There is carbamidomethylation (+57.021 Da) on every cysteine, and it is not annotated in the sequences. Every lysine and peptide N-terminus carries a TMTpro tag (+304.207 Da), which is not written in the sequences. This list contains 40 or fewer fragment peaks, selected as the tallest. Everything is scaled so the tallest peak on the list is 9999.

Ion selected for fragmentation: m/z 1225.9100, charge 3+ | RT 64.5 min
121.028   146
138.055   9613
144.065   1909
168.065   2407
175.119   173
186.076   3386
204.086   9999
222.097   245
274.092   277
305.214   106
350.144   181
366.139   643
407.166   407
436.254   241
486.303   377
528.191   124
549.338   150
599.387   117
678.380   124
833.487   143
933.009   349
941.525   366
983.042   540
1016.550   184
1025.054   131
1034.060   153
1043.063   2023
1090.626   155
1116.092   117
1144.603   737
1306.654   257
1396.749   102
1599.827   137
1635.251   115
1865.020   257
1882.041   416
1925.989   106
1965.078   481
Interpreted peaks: y1 175.119, y4 486.303, y5 599.387, y7 833.487, y10 1090.626, b1 436.254, b2 549.338, b3 678.380, b10 1396.749, ox HexNAc fragment 138.055, ox HexNAc fragment 144.065, ox HexNAc-2H2O 168.065, ox HexNAc-H2O 186.076, ox HexNAc 204.086, ox HexHexNAc 366.139, ox Hex2HexNAc 528.191, Y0(2+) 941.525, Y1(2+) 1043.063, Y1+Fuc(2+) 1116.092, Y2(2+) 1144.603, Y4(2+) 1306.654, Y0 1882.041, whole tag 305.214
Possible peptides:
* MIENGSLSFLPTLR plus an N-glycan near 1794 Da; its composition is open [highly likely, 90%]
Neutral mass: 3674.708 Da

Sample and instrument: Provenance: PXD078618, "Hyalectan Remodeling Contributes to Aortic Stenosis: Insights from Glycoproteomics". Species sampled: Homo sapiens. Recorded for this sample: material: aortic valve leaflet; extract: guanidine HCl extract, glycopeptide enriched (HILIC-Z); multiplexed groups: control valve, noncalcified and calcified regions of diseased valve, pooled reference. For digestion, trypsin was used. Fragmentation: HCD; instrument: Orbitrap Ascend.